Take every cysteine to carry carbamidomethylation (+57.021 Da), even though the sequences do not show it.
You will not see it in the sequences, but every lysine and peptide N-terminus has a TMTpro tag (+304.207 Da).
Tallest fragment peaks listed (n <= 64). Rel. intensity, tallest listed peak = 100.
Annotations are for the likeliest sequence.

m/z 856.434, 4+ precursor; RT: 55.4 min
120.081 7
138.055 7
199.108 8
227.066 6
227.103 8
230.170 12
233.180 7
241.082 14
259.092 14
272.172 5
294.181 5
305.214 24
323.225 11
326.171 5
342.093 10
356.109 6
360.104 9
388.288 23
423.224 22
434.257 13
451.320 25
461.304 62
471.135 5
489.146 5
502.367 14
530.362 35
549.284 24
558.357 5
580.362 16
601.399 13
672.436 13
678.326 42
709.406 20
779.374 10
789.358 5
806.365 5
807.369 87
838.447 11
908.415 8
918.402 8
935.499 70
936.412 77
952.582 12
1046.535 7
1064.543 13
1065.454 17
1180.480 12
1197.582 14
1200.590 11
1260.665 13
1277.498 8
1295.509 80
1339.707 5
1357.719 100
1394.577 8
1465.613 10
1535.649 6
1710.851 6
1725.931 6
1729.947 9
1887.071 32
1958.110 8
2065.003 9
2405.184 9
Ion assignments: 451.32 is y1+ +K | 580.36 is y2+ +E | 709.41 is y3+ +E | 838.45 is y4+ +E | 935.50 is y5+ +P | 1064.54 is y6+ +E | 1260.67 is y8+ +PV | 1357.72 is y9+ +P | 1887.07 is y11+ +PK | 1958.11 is y12+ +A | 434.26 is b1+ +E | 549.28 is b2+ +D | 678.33 is b3+ +E | 807.37 is b4+ +E | 936.41 is b5+ +E | 1065.45 is b6+ +E | 1180.48 is b7+ +D | 1295.51 is b8+ +D | 1394.58 is b9+ +V | 1465.61 is b10+ +A | 1046.54 is y6-H2O+ | 1339.71 is y9-H2O+ | 789.36 is b4-H2O+ | 918.40 is b5-H2O+ | 1277.50 is b8-H2O+ | 779.37 is a4+ | 908.42 is a5+ | 199.11 is internal EP-CO | 227.10 is internal EP | 241.08 is internal EE-H2O | 259.09 is internal EE | 294.18 is internal PPV | 326.17 is internal PVE | 342.09 is internal EDD-H2O | 360.10 is internal EDD | 423.22 is internal PPVE | 489.15 is internal EEDD | 502.37 is internal PK-CO | 530.36 is internal PK | 601.40 is internal APK | 672.44 is internal AAPK | 952.58 is internal PKPPVE | 305.21 is cleaved tag
Candidate sequences:
1) EDEEEEDDVAAPKPPVEPEEEK: 99%
Elemental formula: C129[13C]21H235N27[15N]6O56
Calculated monoisotopic mass: 3421.7082 Da
Matched intensity: 80%
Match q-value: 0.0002
Order taken from the database: P12-K13, P15-V16

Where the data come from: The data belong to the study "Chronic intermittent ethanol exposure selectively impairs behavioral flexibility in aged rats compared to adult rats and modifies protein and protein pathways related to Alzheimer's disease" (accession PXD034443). Sample organism: Rattus norvegicus. Experimental condition: material: hippocampus; time: aged (70 weeks old at start); tmt mix: ethanol gavage and water gavage rats; fraction: 24. Protease for the digest: trypsin. Analysis was carried out on Q Exactive HF.